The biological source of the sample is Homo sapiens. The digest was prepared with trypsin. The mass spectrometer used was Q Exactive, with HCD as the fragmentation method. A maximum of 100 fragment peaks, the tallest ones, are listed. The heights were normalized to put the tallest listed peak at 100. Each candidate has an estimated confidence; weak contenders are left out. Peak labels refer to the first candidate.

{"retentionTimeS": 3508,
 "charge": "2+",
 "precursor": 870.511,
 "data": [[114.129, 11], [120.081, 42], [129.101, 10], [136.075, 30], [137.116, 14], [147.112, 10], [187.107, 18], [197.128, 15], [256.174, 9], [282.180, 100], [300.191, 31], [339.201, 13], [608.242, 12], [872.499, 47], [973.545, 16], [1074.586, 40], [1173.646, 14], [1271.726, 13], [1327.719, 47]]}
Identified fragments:
* 872.499 = y7
* 973.545 = y8
* 1074.586 = y9
* 1173.646 = y10
* 1327.719 = y12
* 187.107 = b2
* 300.191 = b3
* 137.116 = y1-H2O
* 282.180 = b3-H2O
* 197.128 = internal-PV
Assignment: VSLLGPVTTPEHQLLK(+8.01)
Estimated probability: 90%
Modified residues: a heavy SILAC label on K16
Bond coverage: 7 of 15
Taxon: Homo sapiens
Measured neutral mass: 1739.007 Da
Residues whose order the peaks leave open: V1-S2, G5-P6, P10-K16